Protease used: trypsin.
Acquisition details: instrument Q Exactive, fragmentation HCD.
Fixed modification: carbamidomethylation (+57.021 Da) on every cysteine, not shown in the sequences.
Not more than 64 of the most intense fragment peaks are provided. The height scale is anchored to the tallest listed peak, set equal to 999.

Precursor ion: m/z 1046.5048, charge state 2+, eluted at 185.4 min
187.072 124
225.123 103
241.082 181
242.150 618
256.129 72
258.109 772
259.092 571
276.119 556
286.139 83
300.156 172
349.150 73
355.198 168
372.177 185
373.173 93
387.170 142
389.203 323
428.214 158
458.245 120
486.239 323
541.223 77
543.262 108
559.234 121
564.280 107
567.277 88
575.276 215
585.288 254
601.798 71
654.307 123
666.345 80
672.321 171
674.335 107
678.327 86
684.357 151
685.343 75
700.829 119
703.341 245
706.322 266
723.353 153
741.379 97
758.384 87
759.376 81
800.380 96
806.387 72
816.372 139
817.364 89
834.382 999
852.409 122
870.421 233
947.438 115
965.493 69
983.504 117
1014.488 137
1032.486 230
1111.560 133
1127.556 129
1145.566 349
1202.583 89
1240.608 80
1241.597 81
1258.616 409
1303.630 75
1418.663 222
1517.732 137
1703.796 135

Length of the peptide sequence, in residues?
Its length is 20 residues.

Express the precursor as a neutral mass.
First m/z − 1.00728, then × 2: 2090.995 Da.

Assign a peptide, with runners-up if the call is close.
MPSAVGYQPTLGTDVGELQE 0.90 or PMSAVGYQPTLGTDVGELQE 0.10
These differ by one swap of neighbours.

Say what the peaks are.
187.072 [int GE], 242.150 [int LQ], 256.129 [int PSA], 258.109 [y2-H2O], 259.092 [y2-NH3], 276.119 [y2], 286.139 [int VGE], 300.156 [int GEL], 349.150 [int GYQ], 355.198 [int PSAV], 372.177 [y3-NH3], 373.173 [int GTDV], 387.170 [b4], 389.203 [y3], 428.214 [int GELQ], 458.245 [a5], 486.239 [b5], 543.262 [b6], 585.288 [int PTLGTD], 674.335 [y6], 678.327 [a7], 706.322 [b7], 806.387 [a8], 816.372 [b8-H2O], 834.382 [b8], 947.438 [y9], 1032.486 [b10], 1127.556 [b11-H2O], 1145.566 [b11], 1202.583 [b12], 1240.608 [y12-H2O], 1241.597 [y12-NH3], 1258.616 [y12], 1303.630 [b13], 1418.663 [b14], 1517.732 [b15], 1703.796 [b17]

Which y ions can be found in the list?
y2, y3, y6, y9 and y12.

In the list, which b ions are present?
b4, b5, b6, b7, b8, b10, b11, b12, b13, b14, b15 and b17.